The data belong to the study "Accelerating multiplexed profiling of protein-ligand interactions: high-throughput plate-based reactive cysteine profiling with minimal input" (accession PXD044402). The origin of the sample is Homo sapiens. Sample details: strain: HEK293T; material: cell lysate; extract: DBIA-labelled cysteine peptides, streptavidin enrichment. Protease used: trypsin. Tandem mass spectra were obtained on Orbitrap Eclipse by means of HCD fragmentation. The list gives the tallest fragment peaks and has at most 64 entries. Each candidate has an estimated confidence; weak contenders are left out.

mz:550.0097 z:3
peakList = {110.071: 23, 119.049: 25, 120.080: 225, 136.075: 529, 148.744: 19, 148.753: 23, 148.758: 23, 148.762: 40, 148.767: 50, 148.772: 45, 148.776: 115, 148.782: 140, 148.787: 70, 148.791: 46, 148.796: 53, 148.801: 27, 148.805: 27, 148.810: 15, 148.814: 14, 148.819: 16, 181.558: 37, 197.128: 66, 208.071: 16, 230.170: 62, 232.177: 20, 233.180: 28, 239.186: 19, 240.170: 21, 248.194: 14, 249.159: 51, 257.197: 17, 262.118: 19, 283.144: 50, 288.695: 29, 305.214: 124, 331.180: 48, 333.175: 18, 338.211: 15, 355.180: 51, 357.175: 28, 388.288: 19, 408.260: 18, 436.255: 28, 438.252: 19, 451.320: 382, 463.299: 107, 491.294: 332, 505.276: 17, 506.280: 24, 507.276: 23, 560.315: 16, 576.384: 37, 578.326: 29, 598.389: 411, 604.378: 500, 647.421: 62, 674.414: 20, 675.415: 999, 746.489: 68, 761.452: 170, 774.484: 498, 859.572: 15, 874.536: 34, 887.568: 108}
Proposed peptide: [+304.2071]-WLAVLYFK[+304.2071] - 99%
Monoisotopic mass: 1647.0045 Da
Intensity explained: 74%
Source protein: Importin-11 (IPO11, Q9UI26)
Residues: 60-67
Order taken from the database: none
Fragment matches: 120.080 F immonium, 136.075 Y immonium, 305.214 tag ion, 451.320 y(1), 463.299 a(1), 491.294 b(1), 576.384 a(2), 598.389 y(2), 604.378 b(2), 647.421 a(3), 675.415 b(3), 746.489 a(4), 761.452 y(3), 774.484 b(4), 859.572 a(5), 874.536 y(4), 887.568 b(5)